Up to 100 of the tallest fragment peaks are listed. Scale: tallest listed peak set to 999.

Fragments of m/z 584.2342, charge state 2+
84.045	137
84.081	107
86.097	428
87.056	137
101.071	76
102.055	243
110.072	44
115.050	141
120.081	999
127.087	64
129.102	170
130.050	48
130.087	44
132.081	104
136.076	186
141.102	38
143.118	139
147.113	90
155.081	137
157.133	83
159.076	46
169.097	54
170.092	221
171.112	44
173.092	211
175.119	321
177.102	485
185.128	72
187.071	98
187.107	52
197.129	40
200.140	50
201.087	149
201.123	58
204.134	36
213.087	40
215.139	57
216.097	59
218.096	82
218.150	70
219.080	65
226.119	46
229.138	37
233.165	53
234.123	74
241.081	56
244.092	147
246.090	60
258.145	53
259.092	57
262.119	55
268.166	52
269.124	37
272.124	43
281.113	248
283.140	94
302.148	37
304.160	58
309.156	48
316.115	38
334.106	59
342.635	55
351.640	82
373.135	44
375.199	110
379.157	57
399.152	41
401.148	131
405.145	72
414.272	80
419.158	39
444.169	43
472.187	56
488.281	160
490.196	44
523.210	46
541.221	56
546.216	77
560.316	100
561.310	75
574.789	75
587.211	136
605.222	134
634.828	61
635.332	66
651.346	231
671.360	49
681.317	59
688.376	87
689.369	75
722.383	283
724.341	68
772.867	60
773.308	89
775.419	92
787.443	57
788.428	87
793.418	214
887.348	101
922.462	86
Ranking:
1. EAAM(+15.99)ADPANFD: 0.85
2. something else: 0.15
Modifications: oxidation on M4
Formula: C48H70N12O20S
Monoisotopic mass: 1166.4550 Da
Precursor neutral mass: 1166.454 Da
Identified fragments:
m/z 84.045: imm. E-H2O
m/z 87.056: imm. N
m/z 102.055: a1+
m/z 120.081: imm. F
m/z 173.092: a2+
m/z 201.087: b2+
m/z 272.124: b3+
m/z 281.113: y2+
m/z 283.140: PAN internal
m/z 334.106: M(+15.99)AD internal
m/z 401.148: b4-H2O+
m/z 405.145: AM(+15.99)AD internal
m/z 419.158: b4+
m/z 472.187: b5-H2O+
m/z 490.196: b5+
m/z 541.221: b6-CH4SO+
m/z 546.216: y5-NH3+
m/z 587.211: b6-H2O+
m/z 605.222: b6+
m/z 773.308: b8+
m/z 887.348: b9+

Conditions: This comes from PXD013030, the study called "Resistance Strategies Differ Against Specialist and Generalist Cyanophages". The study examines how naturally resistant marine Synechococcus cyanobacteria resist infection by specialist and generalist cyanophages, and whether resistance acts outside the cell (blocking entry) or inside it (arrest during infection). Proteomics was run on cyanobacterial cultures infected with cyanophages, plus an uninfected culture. Experimental condition: organism: Synechococcus; treatment: cyanophage infection. Protein digestion was performed with trypsin. Instrument: Q Exactive, HCD.